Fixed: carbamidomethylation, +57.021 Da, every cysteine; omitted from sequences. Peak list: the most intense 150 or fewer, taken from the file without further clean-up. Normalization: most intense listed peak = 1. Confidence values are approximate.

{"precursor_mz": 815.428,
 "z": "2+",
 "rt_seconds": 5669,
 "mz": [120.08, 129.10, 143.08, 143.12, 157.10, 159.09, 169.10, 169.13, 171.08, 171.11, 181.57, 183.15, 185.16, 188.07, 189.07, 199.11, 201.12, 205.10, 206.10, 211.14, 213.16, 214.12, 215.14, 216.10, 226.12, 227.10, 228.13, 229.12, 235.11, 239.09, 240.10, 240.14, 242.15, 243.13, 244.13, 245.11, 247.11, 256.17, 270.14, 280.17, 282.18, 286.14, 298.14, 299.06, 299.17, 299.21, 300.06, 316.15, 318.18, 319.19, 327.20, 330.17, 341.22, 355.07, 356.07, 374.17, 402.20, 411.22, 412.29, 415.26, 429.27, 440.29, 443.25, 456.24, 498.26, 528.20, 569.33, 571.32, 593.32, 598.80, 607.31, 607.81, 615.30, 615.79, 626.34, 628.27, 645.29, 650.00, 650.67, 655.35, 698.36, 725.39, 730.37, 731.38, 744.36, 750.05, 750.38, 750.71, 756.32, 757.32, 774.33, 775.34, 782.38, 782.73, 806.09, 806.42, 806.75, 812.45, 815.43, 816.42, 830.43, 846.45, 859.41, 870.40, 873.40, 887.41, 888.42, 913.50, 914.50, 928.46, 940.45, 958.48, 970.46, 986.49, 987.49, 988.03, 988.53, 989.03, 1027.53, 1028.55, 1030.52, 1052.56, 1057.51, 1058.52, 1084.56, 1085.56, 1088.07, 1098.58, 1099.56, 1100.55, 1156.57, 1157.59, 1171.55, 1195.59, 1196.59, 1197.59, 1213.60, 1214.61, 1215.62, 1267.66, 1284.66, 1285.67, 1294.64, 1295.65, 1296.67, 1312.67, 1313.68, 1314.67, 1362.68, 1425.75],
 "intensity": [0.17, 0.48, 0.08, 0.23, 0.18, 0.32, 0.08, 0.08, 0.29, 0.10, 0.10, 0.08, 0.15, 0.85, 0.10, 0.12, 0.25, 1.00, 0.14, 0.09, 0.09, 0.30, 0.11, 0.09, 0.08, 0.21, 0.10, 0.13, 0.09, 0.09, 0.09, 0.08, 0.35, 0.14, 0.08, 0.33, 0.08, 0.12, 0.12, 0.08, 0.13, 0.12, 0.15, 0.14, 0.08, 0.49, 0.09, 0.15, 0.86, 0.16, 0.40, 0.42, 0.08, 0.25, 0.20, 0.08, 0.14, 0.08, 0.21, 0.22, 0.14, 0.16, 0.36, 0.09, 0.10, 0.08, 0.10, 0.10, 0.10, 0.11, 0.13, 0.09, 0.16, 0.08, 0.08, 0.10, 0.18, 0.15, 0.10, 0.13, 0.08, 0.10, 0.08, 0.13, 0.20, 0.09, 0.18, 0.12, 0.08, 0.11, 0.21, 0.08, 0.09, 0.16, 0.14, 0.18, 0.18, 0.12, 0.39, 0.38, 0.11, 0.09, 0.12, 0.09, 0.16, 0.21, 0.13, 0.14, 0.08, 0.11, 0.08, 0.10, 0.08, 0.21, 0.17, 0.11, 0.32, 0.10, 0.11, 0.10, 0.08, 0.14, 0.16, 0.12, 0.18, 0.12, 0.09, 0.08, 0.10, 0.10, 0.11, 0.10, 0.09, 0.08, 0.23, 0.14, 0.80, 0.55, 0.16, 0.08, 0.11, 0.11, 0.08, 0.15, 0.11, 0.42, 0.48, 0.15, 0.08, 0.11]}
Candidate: GVGLIEKDTNGEVLW (very high)
Calculated monoisotopic mass: 1628.8410 Da; Share of listed intensity explained: 38%; Bond coverage: 12 of 14; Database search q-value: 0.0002; Measured neutral mass: 1628.841 Da
Matched peaks: 205.10 is y1; 318.18 is y2; 157.10 is b2; 214.12 is b3; 327.20 is b4; 440.29 is b5; 569.33 is b6; 812.45 is b8; 913.50 is b9; 1027.53 is b10; 1084.56 is b11; 1213.60 is b12; 607.31 is b12^2; 1312.67 is b13; 1425.75 is b14; 1195.59 is b12-H2O; 1196.59 is b12-NH3; 598.80 is b12-NH3^2; 1295.65 is b13-NH3; 129.10 is a2; 299.21 is a4; 412.29 is a5; 806.42 is precursor-H2O^2; 815.43 is precursor^2; 286.14 is internal GEV; 159.09 is immonium W; 206.10 is y1 isotope; 319.19 is y2 isotope; 607.81 is b12^2 isotope; 914.50 is b9 isotope; 1085.56 is b11 isotope; 1197.59 is b12-NH3 isotope; 1214.61 is b12 isotope; 1215.62 is b12 2nd isotope; 1296.67 is b13-NH3 isotope; 1313.68 is b13 isotope

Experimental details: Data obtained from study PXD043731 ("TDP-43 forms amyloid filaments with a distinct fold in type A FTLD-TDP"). Species of origin: Homo sapiens. The proteins were cleaved with chymotrypsin. MS instrument: Orbitrap Eclipse | fragmentation: HCD.